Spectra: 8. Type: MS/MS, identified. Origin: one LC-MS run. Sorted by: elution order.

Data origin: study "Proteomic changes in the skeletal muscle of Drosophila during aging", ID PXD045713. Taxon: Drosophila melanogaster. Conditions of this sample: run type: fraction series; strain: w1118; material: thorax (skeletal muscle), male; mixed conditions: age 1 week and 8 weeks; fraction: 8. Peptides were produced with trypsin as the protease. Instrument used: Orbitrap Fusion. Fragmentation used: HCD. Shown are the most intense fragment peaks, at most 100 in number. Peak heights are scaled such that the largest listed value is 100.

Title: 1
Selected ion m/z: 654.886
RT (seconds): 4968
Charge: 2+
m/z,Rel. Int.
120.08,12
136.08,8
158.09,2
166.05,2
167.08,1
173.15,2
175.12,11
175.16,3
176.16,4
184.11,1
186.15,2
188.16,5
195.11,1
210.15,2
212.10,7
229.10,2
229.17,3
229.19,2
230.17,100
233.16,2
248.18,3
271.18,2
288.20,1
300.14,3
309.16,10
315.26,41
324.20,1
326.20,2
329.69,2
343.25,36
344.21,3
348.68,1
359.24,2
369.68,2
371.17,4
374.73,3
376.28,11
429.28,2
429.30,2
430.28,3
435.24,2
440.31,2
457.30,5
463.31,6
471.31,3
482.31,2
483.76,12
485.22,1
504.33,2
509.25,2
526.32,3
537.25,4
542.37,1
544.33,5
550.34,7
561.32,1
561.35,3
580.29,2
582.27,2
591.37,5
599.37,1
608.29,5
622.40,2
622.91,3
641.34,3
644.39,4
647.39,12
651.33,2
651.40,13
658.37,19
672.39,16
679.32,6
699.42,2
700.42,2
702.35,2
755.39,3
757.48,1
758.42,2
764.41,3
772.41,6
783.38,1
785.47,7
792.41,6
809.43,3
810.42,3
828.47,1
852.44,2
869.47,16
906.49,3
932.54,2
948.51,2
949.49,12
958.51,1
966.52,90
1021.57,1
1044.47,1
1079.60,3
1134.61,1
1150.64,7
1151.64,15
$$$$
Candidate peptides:
1. (tmt)-IPPNPMAALR - very strong, 99%
Calculated mass: 1307.7587 Da | Backbone bonds with an ion: 9 of 9
What each peak is: y1 175.12; y2 288.20; y3 359.24; y4 430.28; y5 561.32; y6 658.37; y6++ 329.69; y7 772.41; y8 869.47; y8++ 435.24; y9 966.52; y9++ 483.76; b1 343.25; b2 440.31; b4 651.40; b8 1021.57; y1-NH3 158.09; y2-NH3 271.18; y6-NH3 641.34; y7-NH3 755.39; y8-NH3 852.44; y9-NH3 949.49; a1 315.26; int(PN-CO) 184.11; int(PP) 195.11; int(PN) 212.10; int(PM) 229.10; int(PMA) 300.14; int(PPN) 309.16; int(PMAA) 371.17; int(PPNPM) 537.25; int(PNPMAA) 582.27; int(PPNPMA) 608.29; tag ion 230.17

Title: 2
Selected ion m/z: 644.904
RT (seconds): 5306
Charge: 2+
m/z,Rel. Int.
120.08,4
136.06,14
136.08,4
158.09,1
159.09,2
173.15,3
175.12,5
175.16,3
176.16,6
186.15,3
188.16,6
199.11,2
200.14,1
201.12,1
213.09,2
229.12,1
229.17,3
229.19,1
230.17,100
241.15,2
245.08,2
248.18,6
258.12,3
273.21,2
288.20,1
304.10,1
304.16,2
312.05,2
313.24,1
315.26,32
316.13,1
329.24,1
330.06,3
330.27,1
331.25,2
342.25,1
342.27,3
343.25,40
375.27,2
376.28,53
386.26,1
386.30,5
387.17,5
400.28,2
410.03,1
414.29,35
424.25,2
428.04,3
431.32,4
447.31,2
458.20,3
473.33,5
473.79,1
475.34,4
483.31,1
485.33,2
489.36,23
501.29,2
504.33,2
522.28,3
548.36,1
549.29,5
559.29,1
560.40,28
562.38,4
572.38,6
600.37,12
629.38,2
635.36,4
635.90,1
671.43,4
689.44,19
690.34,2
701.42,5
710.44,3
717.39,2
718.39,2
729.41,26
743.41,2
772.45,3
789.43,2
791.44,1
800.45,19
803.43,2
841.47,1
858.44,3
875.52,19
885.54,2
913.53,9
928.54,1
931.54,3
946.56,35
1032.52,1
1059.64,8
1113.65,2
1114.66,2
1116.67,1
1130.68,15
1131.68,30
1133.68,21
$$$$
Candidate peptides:
1. (tmt)-IAWEALK(tmt) - strong, 90%
Calculated mass: 1287.7957 Da | Backbone bonds with an ion: 6 of 6
What each peak is: y1 376.28; y2 489.36; y3 560.40; y4 689.44; y5 875.52; y6 946.56; y6++ 473.79; b1 343.25; b2 414.29; b3 600.37; b4 729.41; b5 800.45; b6 913.53; y4-H2O 671.43; y6-H2O 928.54; a1 315.26; a2 386.30; a3 572.38; a4 701.42; a5 772.45; a6 885.54; p-H2O++ 635.90; int(AW) 258.12; int(WE) 316.13; int(AWE) 387.17; int(AWEA) 458.20; imm W 159.09; tag ion 230.17

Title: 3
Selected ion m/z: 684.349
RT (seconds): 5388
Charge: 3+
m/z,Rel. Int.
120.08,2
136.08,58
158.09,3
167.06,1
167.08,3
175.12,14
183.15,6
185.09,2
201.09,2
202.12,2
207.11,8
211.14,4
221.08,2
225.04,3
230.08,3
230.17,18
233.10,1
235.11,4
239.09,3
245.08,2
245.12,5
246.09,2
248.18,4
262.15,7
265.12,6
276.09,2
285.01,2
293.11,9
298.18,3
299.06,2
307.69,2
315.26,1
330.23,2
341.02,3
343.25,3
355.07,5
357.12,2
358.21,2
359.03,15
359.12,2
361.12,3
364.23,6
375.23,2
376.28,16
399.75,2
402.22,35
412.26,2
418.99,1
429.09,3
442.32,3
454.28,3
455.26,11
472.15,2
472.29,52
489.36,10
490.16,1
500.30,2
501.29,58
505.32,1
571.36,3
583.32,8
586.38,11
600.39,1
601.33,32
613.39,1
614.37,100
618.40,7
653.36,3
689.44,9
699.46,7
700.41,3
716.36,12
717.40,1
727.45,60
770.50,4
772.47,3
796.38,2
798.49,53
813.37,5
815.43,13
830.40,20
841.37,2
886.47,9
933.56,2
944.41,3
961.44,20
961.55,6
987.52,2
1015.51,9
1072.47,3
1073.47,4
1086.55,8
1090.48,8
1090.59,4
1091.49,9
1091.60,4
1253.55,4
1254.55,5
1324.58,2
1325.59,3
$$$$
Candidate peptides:
1. (tmt)-GDVILAYEMNDEPLSR - very strong, 99%
Calculated mass: 2050.0244 Da | Backbone bonds with an ion: 14 of 15
What each peak is: y1 175.12; y2 262.15; y3 375.23; y4 472.29; y5 601.33; y6 716.36; y7 830.40; y8 961.44; y9 1090.48; y10 1253.55; y11 1324.58; b2 402.22; b3 501.29; b4 614.37; b5 727.45; b6 798.49; b7 961.55; b8 1090.59; y1-NH3 158.09; y2-NH3 245.12; y3-NH3 358.21; y4-H2O 454.28; y4-NH3 455.26; y5-H2O 583.32; y7-NH3 813.37; y8-NH3 944.41; y9-H2O 1072.47; a4 586.38; a5 699.46; a6 770.50; a7 933.56; int(PL-CO) 183.15; int(AY-CO) 207.11; int(PL) 211.14; int(ND) 230.08; int(AY) 235.11; int(DE) 245.08; int(MN) 246.09; int(YE-CO) 265.12; int(YE) 293.11; int(PLS) 298.18; int(NDE) 359.12; int(MND) 361.12; int(EMND) 490.16; imm Y 136.08; tag ion 230.17; y9-H2O isotope 1073.47; y9 isotope 1091.49; b8 isotope 1091.60; y10 isotope 1254.55; y11 isotope 1325.59

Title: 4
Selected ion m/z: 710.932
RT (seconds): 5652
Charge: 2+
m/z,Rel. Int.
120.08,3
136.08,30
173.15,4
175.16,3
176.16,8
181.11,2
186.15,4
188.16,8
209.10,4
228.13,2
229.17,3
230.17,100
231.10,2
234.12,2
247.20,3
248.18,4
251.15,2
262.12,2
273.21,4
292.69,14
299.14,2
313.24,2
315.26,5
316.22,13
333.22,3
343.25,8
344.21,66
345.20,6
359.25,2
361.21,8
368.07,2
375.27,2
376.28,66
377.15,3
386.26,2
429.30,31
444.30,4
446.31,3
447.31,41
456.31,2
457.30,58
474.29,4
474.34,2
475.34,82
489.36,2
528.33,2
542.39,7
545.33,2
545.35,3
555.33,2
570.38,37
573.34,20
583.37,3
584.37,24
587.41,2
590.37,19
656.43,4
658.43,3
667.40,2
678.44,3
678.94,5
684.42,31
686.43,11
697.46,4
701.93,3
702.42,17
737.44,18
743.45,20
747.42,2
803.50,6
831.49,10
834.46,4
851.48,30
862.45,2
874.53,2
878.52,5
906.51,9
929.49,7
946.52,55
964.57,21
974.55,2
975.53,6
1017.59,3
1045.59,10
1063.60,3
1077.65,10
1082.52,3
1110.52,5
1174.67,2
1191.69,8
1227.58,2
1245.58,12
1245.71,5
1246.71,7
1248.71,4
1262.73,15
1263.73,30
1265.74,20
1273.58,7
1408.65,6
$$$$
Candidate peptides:
1. (tmt)-NLLNFDVK(tmt) - very strong, 98%
Calculated mass: 1419.8491 Da | Backbone bonds with an ion: 7 of 7
What each peak is: y1 376.28; y2 475.34; y3 590.37; y4 737.44; y5 851.48; y6 964.57; y7 1077.65; b1 344.21; b2 457.30; b3 570.38; b4 684.42; b5 831.49; b6 946.52; b7 1045.59; y1-NH3 359.25; y3-NH3 573.34; y5-NH3 834.46; b4-NH3 667.40; b6-NH3 929.49; a1 316.22; a2 429.30; a3 542.39; a4 656.43; a5 803.50; a7 1017.59; p-H2O++ 701.93; p-NH3++ 702.42; int(LN) 228.13; int(NF-CO) 234.12; int(NF) 262.12; int(NFD) 377.15; imm F 120.08; tag ion 230.17

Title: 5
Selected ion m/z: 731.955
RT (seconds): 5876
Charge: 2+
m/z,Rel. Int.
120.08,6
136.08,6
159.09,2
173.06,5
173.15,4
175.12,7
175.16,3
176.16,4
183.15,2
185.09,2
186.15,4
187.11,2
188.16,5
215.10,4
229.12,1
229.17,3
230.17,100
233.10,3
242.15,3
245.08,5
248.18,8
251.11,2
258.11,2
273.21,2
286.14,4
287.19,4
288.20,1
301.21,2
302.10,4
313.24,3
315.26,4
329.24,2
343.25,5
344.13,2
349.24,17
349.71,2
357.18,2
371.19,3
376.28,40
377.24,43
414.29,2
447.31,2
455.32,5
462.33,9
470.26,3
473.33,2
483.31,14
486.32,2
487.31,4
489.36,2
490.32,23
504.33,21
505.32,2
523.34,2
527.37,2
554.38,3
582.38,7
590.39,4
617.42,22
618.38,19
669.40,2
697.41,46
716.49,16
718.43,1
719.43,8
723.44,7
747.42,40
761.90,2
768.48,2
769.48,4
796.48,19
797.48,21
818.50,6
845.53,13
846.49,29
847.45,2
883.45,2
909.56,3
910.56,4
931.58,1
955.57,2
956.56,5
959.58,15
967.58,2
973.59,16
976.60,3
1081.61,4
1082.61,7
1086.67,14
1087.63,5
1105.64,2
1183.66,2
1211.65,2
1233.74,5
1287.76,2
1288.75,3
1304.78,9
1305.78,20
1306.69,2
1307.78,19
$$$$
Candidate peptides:
1. (tmt)-FIQEVLQK(tmt) - very strong, 99%
Calculated mass: 1461.8961 Da | Backbone bonds with an ion: 7 of 7
What each peak is: y1 376.28; y2 504.33; y3 617.42; y4 716.49; y5 845.53; y6 973.59; y7 1086.67; b1 377.24; b2 490.32; b3 618.38; b4 747.42; b5 846.49; b6 959.58; b7 1087.63; y2-H2O 486.32; y6-H2O 955.57; y6-NH3 956.56; a1 349.24; a2 462.33; a3 590.39; a4 719.43; a5 818.50; a6 931.58; p-NH3++ 723.44; int(EV) 229.12; int(IQ) 242.15; int(QE) 258.11; int(QEV) 357.18; int(IQE) 371.19; int(IQEV) 470.26; imm F 120.08; tag ion 230.17

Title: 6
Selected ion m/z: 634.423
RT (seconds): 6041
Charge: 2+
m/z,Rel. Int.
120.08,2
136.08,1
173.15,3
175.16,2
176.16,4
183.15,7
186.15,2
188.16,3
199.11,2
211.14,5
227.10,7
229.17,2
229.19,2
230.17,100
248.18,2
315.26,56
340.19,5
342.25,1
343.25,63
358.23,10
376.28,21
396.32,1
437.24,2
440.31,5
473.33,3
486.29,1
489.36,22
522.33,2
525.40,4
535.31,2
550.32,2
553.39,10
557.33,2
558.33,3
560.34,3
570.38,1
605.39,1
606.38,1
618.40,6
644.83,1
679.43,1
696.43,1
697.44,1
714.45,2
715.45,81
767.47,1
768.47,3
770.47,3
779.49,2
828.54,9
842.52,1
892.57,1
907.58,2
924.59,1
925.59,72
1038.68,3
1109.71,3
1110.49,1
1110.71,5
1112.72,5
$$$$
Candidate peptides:
1. (tmt)-IPLPELK(tmt) - strong, 85%
2. something unlisted - very weak, 15%
Calculated mass: 1266.8317 Da | Backbone bonds with an ion: 6 of 6
What each peak is: y1 376.28; y2 489.36; y3 618.40; y4 715.45; y4++ 358.23; y5 828.54; y6 925.59; b1 343.25; b2 440.31; b3 553.39; b5 779.49; b6 892.57; y4-H2O 697.44; y6-H2O 907.58; a1 315.26; a3 525.40; int(PL-CO) 183.15; int(PE-CO) 199.11; int(PL) 211.14; int(PE) 227.10; int(LPE) 340.19; int(PLPE) 437.24; int(PLPEL) 550.32; tag ion 230.17

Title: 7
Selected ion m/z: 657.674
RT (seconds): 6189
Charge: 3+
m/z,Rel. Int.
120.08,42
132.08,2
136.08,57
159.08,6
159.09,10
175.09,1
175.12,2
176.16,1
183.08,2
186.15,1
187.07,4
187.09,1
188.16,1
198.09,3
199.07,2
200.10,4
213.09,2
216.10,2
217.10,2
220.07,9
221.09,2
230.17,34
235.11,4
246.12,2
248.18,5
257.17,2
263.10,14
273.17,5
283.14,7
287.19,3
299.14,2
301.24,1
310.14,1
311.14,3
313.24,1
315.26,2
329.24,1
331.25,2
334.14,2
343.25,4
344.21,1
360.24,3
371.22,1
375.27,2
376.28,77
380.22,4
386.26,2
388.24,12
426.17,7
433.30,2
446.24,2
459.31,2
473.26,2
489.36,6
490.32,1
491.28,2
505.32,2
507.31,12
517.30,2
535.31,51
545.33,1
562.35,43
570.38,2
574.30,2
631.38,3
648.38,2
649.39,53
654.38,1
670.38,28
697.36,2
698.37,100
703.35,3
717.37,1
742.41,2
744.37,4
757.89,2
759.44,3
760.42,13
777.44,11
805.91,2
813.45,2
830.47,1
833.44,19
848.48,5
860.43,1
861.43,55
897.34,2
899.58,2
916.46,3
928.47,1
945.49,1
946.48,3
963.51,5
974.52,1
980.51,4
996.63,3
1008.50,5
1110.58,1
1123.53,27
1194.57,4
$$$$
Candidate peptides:
1. (tmt)-GTFYYFDAQSWK(tmt) - very strong, 99%
Calculated mass: 1969.9980 Da | Backbone bonds with an ion: 11 of 11
What each peak is: y1 376.28; y2 562.35; y3 649.39; y4 777.44; y5 848.48; y6 963.51; y7 1110.58; b1 287.19; b2 388.24; b3 535.31; b4 698.37; b5 861.43; b6 1008.50; b7 1123.53; b8 1194.57; y2-NH3 545.33; y2-NH3++ 273.17; y3-H2O 631.38; y4-H2O 759.44; y4-NH3 760.42; y4-H2O++ 380.22; y5-H2O 830.47; y6-H2O 945.49; y6-NH3 946.48; y6-H2O++ 473.26; b3-H2O 517.30; a2 360.24; a3 507.31; a4 670.38; a5 833.44; a6 980.51; int(DA-CO) 159.08; int(DA) 187.07; int(QS-H2O) 198.09; int(AQ) 200.10; int(QS) 216.10; int(FD-CO) 235.11; int(FD) 263.10; int(FY-CO) 283.14; int(FY) 311.14; int(FDA) 334.14; int(YFD) 426.17; imm F 120.08; imm Y 136.08; imm W 159.09; tag ion 230.17

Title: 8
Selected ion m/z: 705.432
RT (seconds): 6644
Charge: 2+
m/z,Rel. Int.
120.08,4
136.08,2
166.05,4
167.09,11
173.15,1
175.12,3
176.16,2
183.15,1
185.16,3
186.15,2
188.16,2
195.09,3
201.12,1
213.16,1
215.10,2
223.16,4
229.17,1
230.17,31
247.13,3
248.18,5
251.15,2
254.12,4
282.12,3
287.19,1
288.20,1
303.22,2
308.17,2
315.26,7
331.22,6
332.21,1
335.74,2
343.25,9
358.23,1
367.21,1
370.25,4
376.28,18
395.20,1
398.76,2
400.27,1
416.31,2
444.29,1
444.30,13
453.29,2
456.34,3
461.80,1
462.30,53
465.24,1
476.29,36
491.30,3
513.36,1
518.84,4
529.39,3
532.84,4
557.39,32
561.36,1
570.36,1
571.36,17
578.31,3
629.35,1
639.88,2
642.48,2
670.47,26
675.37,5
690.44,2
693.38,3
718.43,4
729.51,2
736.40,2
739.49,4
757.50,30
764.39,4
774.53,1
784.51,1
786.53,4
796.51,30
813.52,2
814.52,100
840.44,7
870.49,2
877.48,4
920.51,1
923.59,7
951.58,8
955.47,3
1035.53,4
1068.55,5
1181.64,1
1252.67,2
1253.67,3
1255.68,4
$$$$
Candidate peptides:
1. (tmt)-TLLLSGHIVDI - very strong, 98%
Calculated mass: 1408.8493 Da | Backbone bonds with an ion: 10 of 10
What each peak is: y2 247.13; b1 331.22; b2 444.30; b3 557.39; b4 670.47; b5 757.50; b6 814.52; b7 951.58; b7++ 476.29; b8++ 532.84; b10++ 639.88; b5-H2O 739.49; b6-H2O 796.51; a1 303.22; a2 416.31; a3 529.39; a4 642.48; a5 729.51; a6 786.53; a7 923.59; int(GH-CO) 167.09; int(IV-CO) 185.16; int(GH) 195.09; int(LS) 201.12; int(IV) 213.16; int(VD) 215.10; int(HI-CO) 223.16; int(HI) 251.15; int(SGH) 282.12; int(GHI) 308.17; int(LSGH) 395.20; int(HIVD) 465.24; tag ion 230.17